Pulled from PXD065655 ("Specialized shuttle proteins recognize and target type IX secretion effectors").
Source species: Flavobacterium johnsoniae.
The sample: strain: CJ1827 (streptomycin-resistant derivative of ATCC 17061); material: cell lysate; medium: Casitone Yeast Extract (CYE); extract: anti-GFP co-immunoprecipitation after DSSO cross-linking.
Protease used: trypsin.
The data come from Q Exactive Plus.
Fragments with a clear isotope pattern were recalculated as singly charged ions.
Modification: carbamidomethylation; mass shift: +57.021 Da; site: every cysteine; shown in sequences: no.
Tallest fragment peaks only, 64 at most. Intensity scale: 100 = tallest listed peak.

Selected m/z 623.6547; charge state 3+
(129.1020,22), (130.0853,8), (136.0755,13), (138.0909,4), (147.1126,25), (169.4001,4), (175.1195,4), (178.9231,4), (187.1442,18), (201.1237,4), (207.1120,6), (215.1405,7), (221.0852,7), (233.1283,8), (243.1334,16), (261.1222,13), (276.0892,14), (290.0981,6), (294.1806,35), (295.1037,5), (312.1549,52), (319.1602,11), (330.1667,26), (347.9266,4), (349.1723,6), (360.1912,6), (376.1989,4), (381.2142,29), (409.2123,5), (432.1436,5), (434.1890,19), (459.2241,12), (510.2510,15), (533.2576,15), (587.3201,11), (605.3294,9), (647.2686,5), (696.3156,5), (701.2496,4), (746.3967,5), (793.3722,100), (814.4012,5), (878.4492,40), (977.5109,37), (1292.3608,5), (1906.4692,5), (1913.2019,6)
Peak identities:
  147.11 y1 +K
  319.16 y3 +GD
  434.19 y4 +N(deam)
  533.26 y5 +V
  696.32 y6 +Y
  793.37 y7 +P
  878.45 b9
  977.51 b10 +V
  587.32 b12(2+) +VP
  129.10 y1-H2O
  130.09 y1-NH3
  746.40 b8-H2O
  233.13 PY-CO internal
  261.12 PY internal
  360.19 VPY internal
  647.27 PYVN(deam)GD internal
  136.08 immonium Y
ID: AAINAHSVNVVPYVN(deam)GDK
Confidence: good
PTMs: deamidation on N15 | Theoretical neutral mass: 1867.9428 Da | Mass error: -0.3 ppm | Cleavages seen: 8 of 17 | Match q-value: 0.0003 | Protein: Hypothetical lipoprotein (Fjoh_3180, A5FF18) | Protein positions: 289-306 | Precursor neutral mass: 1867.942 Da | Order not fixed by the main ion series: A1-N9, G16-D17